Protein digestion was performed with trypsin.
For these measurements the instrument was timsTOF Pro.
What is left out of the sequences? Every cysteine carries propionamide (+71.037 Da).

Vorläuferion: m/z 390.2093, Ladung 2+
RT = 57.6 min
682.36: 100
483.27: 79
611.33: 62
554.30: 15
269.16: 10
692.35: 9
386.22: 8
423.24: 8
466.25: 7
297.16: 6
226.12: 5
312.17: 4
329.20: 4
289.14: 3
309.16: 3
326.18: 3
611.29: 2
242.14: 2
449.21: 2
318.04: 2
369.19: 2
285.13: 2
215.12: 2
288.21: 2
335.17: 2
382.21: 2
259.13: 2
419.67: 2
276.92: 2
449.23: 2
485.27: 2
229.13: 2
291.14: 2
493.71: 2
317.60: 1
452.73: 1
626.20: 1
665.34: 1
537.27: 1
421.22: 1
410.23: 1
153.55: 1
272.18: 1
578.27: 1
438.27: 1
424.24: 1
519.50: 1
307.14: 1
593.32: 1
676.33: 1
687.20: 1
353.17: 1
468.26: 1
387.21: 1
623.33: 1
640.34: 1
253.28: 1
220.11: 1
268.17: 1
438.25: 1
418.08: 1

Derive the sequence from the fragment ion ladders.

With m/z 390.2093 and charge 2+, the precursor has a neutral mass of 778.404 Da.

y series read C-terminus first; origin at water plus a proton (19.018):
y 329.20: +310.18 = residues left unassigned
y 386.22: +57.02 = G
y 483.27: +97.05 = P
y 554.30: +71.03 = A
y 611.33: +57.03 = G
y 682.36: +71.03 = A
Remainder from the last y ion to MH+: 97.05 = P

b series, reading in from the N-terminus, initial value a proton (1.007):
b 226.12: +225.11 = a gap (could be P + Q, in either order)
b 297.16: +71.04 = A

These singly charged ions give only part of the sequence: PAGAPG[310.18 Da].

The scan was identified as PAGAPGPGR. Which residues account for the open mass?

The gap of 310.18 is PGR, calculated 310.175.
Calculated mass 778.409 Da; observed 778.404 Da.

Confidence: confident
What each peak is: 682.36 y8+, 483.27 y5+, 611.33 y7+, 554.30 y6+, 269.16 a4+, 386.22 y4+, 466.25 y5-NH3+, 297.16 b4+, 226.12 b3+, 312.17 y3-NH3+, 329.20 y3+, 309.16 int PGPG, 242.14 y5++, 369.19 y4-NH3+, 215.12 y2-NH3+, 665.34 y8-NH3+, 537.27 y6-NH3+